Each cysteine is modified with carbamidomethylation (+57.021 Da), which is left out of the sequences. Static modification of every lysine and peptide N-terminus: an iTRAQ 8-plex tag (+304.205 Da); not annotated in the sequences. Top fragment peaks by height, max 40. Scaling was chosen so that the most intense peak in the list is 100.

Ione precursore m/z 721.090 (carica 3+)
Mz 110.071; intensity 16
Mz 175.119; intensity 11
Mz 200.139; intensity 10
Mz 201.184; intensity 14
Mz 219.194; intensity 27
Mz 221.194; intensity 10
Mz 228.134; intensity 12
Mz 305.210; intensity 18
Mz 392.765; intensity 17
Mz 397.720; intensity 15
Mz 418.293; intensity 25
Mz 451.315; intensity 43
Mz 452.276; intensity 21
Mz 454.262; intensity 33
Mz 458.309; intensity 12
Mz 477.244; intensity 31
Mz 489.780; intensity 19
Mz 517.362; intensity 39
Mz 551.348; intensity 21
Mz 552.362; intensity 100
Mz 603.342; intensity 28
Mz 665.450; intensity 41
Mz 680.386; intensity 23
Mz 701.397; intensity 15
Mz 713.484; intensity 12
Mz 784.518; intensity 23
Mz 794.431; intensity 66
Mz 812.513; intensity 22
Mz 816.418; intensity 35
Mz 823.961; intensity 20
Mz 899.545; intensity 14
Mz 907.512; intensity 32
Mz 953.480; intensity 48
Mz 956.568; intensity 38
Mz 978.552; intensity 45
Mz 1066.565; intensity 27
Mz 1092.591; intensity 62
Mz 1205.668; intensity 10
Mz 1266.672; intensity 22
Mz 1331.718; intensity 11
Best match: FVENLANLGSFITK, 99%
Modifications: only the fixed ones; Elemental formula: C86[13C]14H161N23[15N]2O27; Bond coverage: 13 of 13; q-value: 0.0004; Taxon: Phaeodactylum tricornutum; Precursor neutral mass: 2160.248 Da
Labelled peaks: int. NL-28 200.14, int. NL 228.13, cleaved tag 305.21, y(1) 451.32, b(1) 452.28, b(2) 551.35, y(2) 552.36, y(3) 665.45, b(3) 680.39, b(4) 794.43, y(4) 812.51, y(5) 899.55, b(5) 907.51, y(6) 956.57, b(6) 978.55, b(7) 1092.59, b(8) 1205.67, b(10)-18 1331.72

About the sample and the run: Sample source (organism): Phaeodactylum tricornutum. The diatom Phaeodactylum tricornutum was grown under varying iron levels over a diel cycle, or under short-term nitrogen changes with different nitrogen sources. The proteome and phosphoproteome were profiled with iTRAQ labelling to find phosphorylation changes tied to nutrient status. Sample details: material: cells. Cleaved with trypsin. Acquired on LTQ Orbitrap Velos.